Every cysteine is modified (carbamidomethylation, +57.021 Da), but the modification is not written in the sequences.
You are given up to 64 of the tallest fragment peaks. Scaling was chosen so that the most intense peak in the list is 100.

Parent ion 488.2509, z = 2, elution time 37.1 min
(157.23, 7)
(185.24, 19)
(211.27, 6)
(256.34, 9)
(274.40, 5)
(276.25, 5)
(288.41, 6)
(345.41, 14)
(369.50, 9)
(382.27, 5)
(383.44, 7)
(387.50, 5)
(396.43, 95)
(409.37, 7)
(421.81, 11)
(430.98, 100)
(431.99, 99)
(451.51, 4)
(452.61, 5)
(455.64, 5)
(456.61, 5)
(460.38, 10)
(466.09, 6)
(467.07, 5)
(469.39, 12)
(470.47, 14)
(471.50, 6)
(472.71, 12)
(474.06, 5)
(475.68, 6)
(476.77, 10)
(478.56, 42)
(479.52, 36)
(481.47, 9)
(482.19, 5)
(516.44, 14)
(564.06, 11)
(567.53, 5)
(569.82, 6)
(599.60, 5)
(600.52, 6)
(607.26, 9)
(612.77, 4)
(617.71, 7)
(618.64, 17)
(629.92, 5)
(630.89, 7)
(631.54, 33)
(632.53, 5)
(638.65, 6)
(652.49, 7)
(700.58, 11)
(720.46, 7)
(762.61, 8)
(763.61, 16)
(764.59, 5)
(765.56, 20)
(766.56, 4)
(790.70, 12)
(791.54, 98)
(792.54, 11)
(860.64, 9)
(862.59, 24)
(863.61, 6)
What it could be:
#1 LACDFLAR(+10) (0.99)
PTMs: a heavy SILAC label on R8
Elemental formula: C36[13C]6H68N8[15N]4O12S
Matched intensity: 38%
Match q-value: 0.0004
Protein: pre-rRNA 2'-O-ribose RNA methyltransferase FTSJ3 (FTSJ3, Q8IY81)
Taxon: Homo sapiens
Neutral mass: 974.487 Da
Order not shown by the fragments: A7-R8
Peak annotations:
y2	256.34
y3	369.50
y4	516.44
y5	631.54
y6	791.54
y6++	396.43
y7	862.59
b3	345.41
b4	460.38
b5	607.26
b6	720.46
a2	157.23
y1 or b2	185.24
y5 13C	632.53
y6 13C	792.54
y7 13C	863.61

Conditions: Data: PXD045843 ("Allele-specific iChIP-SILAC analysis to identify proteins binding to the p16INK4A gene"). Organism: Homo sapiens. Recorded for this sample: strain: HCT116; material: cells; treatment: anti-FLAG immunoprecipitation (iChIP of p16INK4A locus). The protease used was trypsin. Mass spectrometer LTQ Orbitrap Velos, fragmentation CID. Low-resolution MS/MS; allow 0.5 m/z on fragment masses.